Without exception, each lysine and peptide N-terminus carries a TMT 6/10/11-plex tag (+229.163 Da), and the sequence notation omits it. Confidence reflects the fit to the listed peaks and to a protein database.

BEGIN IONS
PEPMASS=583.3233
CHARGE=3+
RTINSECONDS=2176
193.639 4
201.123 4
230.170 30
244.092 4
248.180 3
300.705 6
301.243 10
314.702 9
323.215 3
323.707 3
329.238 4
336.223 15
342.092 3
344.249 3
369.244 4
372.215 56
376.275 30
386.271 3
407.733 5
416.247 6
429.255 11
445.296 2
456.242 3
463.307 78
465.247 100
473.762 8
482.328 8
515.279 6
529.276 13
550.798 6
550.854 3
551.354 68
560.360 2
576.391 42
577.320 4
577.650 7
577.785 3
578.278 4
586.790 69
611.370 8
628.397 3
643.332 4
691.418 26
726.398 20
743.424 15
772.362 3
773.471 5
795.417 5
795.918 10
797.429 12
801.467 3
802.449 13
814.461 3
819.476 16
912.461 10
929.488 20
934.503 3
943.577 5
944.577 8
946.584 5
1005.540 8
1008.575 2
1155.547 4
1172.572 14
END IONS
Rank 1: RLEDADQDLSK
Match confidence: high, 99%
Mass error: -2.1 ppm; Explained intensity: 76%; Bond coverage: 9 of 10; Neutral mass: 1746.948 Da; Order not fixed by the main ion series: L2-E3
Peak identities: 193.639 (b(1)++); 201.123 (int(LS)); 230.170 (intact tag); 244.092 (int(DQ)); 314.702 (b(3)++); 372.215 (b(4)++); 376.275 (y(1)+); 386.271 (b(1)+); 407.733 (b(5)++); 445.296 (y(2)-H2O+); 456.242 (b(6)-H2O++); 463.307 (y(2)+); 465.247 (b(6)++); 482.328 (b(2)-NH3+); 529.276 (b(7)++); 576.391 (y(3)+); 577.320 (precursor-H2O+++); 577.650 (precursor-NH3+++); 577.785 (b(8)-H2O++); 578.278 (b(8)-NH3++); 586.790 (b(8)++); 611.370 (b(3)-NH3+); 628.397 (b(3)+); 643.332 (b(9)++); 691.418 (y(4)+); 726.398 (b(4)-NH3+); 743.424 (b(4)+); 797.429 (b(5)-NH3+); 801.467 (y(5)-H2O+); 802.449 (y(5)-NH3+); 814.461 (b(5)+); 819.476 (y(5)+); 912.461 (b(6)-NH3+); 929.488 (b(6)+); 934.503 (y(6)+); 1005.540 (y(7)+); 1155.547 (b(8)-NH3+); 1172.572 (b(8)+)

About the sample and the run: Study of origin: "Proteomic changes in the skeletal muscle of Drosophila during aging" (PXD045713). Species: Drosophila melanogaster. Experimental condition: run type: fraction series; strain: w1118; material: thorax (skeletal muscle), male; mixed conditions: age 1 week and 8 weeks; fraction: 3. Peptides were produced with trypsin as the protease. Fragmentation was carried out by HCD, with Orbitrap Fusion as the instrument.